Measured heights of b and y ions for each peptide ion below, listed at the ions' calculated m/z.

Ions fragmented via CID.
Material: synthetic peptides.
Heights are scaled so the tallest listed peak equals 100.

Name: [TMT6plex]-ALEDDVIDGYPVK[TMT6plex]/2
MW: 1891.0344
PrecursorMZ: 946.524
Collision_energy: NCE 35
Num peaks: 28
301.207 6 b1
376.276 30 y1
414.291 6 b2
475.344 2 y2
543.334 10 b3
560.334 2 y8²⁺
572.397 54 y3
658.361 33 b4
675.361 2 y10²⁺
735.460 7 y4
739.882 1 y11²⁺
773.388 42 b5
792.482 100 y5
796.424 2 y12²⁺
872.456 24 b6
907.509 17 y6
985.540 14 b7
1020.593 12 y7
1100.567 85 b8
1119.661 18 y8
1157.589 8 b9
1234.688 15 y9
1320.652 22 b10
1349.715 5 y10
1417.705 1 b11
1478.758 4 y11
1516.773 8 b12
1591.842 2 y12

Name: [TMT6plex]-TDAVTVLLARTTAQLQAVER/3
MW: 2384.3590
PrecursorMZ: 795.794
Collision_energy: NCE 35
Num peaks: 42
304.162 2 y2
331.218 4 b1
403.230 2 y3
446.245 37 b2
457.756 1 y8²⁺
474.267 5 y4
508.280 2 y9²⁺
517.282 13 b3
558.804 2 y10²⁺
602.326 7 y5
616.350 12 b4
635.390 19 b10²⁺
636.855 6 y11²⁺
672.373 8 y12²⁺
685.914 5 b11²⁺
715.410 19 y6
717.398 19 b5
728.915 19 y13²⁺
736.438 8 b12²⁺
771.956 20 b13²⁺
785.457 6 y14²⁺
816.466 24 b6
834.991 9 y15²⁺
835.986 56 b14²⁺
843.468 13 y7
885.515 21 y16²⁺
892.528 16 b15²⁺
914.505 16 y8
929.551 24 b7
935.049 11 y17²⁺
956.557 42 b16²⁺
970.568 100 y18²⁺
992.075 42 b17²⁺
1015.553 16 y9
1028.081 36 y19²⁺
1041.610 24 b18²⁺
1042.635 17 b8
1106.131 61 b19²⁺
1113.672 16 b9
1116.601 68 y10
1272.702 2 y11
1343.739 1 y12

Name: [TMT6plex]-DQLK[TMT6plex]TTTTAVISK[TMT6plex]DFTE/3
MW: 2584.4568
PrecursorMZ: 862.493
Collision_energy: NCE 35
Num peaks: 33
345.197 24 b1
472.302 6 b4²⁺
473.256 8 b2
522.826 10 b5²⁺
534.792 2 y7²⁺
573.350 10 b6²⁺
586.340 8 b3
619.845 2 y9²⁺
623.874 14 b7²⁺
670.369 4 y10²⁺
674.398 47 b8²⁺
709.916 78 b9²⁺
720.893 12 y11²⁺
759.451 100 b10²⁺
815.993 57 b11²⁺
821.940 14 y13²⁺
868.461 8 y5
943.598 6 b4
955.493 49 y6
1000.569 6 y14²⁺
1038.138 8 b13²⁺
1044.645 4 b5
1057.111 8 y15²⁺
1068.578 45 y7
1095.651 10 b14²⁺
1121.141 14 y16²⁺
1145.693 4 b6
1167.646 20 y8
1169.185 22 b15²⁺
1238.683 10 y9
1339.731 6 y10
1440.778 6 y11
1517.894 4 b10

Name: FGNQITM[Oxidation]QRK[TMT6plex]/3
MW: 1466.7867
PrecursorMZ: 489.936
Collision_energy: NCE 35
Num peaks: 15
205.097 5 b2
266.692 3 y2²⁺
319.140 7 b3
376.276 11 y1
404.239 16 y4²⁺
447.199 19 b4
454.763 100 y5²⁺
511.305 76 y6²⁺
532.377 5 y2
546.766 5 b9²⁺
560.283 11 b5
575.334 35 y7²⁺
632.356 28 y8²⁺
660.435 20 y3
661.330 24 b6

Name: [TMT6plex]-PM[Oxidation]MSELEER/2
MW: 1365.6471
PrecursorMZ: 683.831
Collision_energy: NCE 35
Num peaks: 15
304.162 100 y2
327.223 1 b1
433.204 3 y3
447.205 1 y7²⁺
474.258 6 b2
546.288 47 y4
605.299 15 b3
692.331 4 b4
762.363 12 y6
821.373 50 b5
893.403 8 y7
934.458 23 b6
1040.439 3 y8
1063.500 95 b7
1192.543 33 b8

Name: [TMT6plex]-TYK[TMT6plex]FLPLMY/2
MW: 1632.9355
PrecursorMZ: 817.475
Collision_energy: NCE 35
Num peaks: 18
313.122 5 y2
331.218 2 b1
426.206 9 y3
494.281 1 b2
499.807 31 b4²⁺
523.258 13 y4
556.349 100 b5²⁺
604.876 18 b6²⁺
636.343 3 y5
652.370 2 y8²⁺
661.418 84 b7²⁺
726.938 51 b8²⁺
851.539 4 b3
998.608 15 b4
1111.692 54 b5
1140.669 2 y7
1303.732 3 y8
1321.828 3 b7

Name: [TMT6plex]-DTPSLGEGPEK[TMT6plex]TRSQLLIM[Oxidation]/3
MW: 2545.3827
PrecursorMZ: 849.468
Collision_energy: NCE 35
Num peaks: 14
345.197 20 b1
446.245 10 b2
667.905 10 y9²⁺
743.414 10 b5
785.430 100 b11²⁺
800.435 60 b6
809.463 40 y12²⁺
929.478 50 b7
1051.080 20 y17²⁺
1078.092 20 b16²⁺
1101.604 30 y18²⁺
1134.634 40 b17²⁺
1191.176 20 b18²⁺
1212.595 10 b10

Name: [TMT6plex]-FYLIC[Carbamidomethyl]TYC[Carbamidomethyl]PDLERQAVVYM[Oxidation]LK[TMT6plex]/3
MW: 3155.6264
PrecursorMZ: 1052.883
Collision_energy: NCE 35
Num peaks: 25
376.276 33 y1
377.239 17 b1
540.302 17 b2
653.386 33 b3
766.470 100 b4
797.963 100 y11²⁺
799.459 33 y4
855.477 17 y12²⁺
898.527 17 y5
904.003 33 y13²⁺
980.979 17 b13²⁺
984.018 33 y14²⁺
1027.548 33 b6
1116.074 33 y16²⁺
1130.061 33 b16²⁺
1179.595 33 b17²⁺
1190.612 17 b7
1196.089 33 y17²⁺
1196.691 33 y8
1252.631 17 y18²⁺
1309.173 33 y19²⁺
1334.644 17 b19²⁺
1350.642 33 b8
1391.186 50 b20²⁺
1562.722 33 b10